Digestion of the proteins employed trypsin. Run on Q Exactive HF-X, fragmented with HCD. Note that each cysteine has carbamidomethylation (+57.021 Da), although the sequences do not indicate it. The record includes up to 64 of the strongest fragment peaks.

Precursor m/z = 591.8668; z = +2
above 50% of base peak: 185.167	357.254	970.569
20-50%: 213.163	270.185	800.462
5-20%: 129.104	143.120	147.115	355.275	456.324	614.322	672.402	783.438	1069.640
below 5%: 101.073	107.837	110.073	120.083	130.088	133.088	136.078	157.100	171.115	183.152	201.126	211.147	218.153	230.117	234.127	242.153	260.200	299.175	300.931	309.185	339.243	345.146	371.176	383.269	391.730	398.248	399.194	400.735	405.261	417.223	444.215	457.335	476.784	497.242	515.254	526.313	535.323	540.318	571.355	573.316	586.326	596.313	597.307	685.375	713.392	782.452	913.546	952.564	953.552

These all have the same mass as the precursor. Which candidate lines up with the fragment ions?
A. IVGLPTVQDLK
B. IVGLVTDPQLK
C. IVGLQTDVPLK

C, which is IVGLQTDVPLK. The b and y ions that match come to 11 for A, 11 for B and 15 for C.

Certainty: high
Ion assignments: 147.12 is y1, 260.20 is y2, 357.25 is y3, 456.32 is y4, 571.36 is y5, 672.40 is y6, 800.46 is y7, 400.74 is y7++, 913.55 is y8, 970.57 is y9, 1069.64 is y10, 535.32 is y10++, 213.16 is b2, 270.19 is b3, 383.27 is b4, 129.10 is y1-H2O, 130.09 is y1-NH3, 339.24 is y3-H2O, 782.45 is y7-H2O, 783.44 is y7-NH3, 391.73 is y7-H2O++, 952.56 is y9-H2O, 476.78 is y9-H2O++, 526.31 is y10-H2O++, 185.17 is a2, 355.28 is a4, 143.12 is int. GL-CO, 157.10 is int. VG, 171.12 is int. GL, 183.15 is int. PL-CO, 211.15 is int. PL, 230.12 is int. QT, 242.15 is int. LQ, 299.18 is int. GLQ, 345.15 is int. QTD, 398.25 is int. VGLQ, 444.22 is int. QTDV, 101.07 is immonium Q